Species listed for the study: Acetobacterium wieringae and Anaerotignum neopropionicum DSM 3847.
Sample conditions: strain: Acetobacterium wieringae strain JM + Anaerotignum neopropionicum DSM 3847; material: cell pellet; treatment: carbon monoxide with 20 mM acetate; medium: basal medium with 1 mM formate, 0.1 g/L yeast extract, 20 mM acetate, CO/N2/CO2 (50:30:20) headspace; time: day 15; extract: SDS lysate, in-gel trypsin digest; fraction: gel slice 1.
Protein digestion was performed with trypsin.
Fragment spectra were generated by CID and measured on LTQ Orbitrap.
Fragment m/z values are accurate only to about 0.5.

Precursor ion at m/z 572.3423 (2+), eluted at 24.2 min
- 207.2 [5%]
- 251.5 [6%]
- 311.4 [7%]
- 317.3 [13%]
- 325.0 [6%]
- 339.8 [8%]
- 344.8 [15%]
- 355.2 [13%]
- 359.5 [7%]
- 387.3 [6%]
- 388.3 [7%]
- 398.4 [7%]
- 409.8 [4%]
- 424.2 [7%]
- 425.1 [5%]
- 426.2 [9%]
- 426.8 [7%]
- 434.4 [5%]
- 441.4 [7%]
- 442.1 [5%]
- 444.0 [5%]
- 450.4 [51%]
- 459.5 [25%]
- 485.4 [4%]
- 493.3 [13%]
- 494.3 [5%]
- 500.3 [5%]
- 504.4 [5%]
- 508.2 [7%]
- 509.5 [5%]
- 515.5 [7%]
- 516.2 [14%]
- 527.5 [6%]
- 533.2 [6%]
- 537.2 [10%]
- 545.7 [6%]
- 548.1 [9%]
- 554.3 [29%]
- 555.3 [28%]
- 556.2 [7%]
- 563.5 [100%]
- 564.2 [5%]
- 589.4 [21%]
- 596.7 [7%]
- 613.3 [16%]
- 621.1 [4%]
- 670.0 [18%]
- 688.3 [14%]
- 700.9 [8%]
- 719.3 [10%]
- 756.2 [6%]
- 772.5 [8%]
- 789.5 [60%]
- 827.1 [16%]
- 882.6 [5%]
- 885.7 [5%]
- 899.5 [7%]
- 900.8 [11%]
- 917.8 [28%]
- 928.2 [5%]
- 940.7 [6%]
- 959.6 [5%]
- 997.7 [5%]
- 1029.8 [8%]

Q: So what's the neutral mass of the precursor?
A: It comes to 1142.670 Da, via (m/z − 1.00728) × 2.

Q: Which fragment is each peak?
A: 317.3 y3, 344.8 y7(2+), 355.2 b3, 388.3 y4, 450.4 y9-18(2+), 459.5 y9(2+), 516.2 y10(2+), 537.2 b5-18, 563.5 prec-18(2+), 589.4 y6, 688.3 y7, 789.5 y8, 899.5 y9-18, 940.7 b9, 997.7 b10

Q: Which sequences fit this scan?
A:
1. LLQTVNSALGK 99%

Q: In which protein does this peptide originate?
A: Stage 0 sporulation protein A homolog (cheY_3, A0A1F2PGZ2, Acetobacterium wieringae), residues 110 to 120.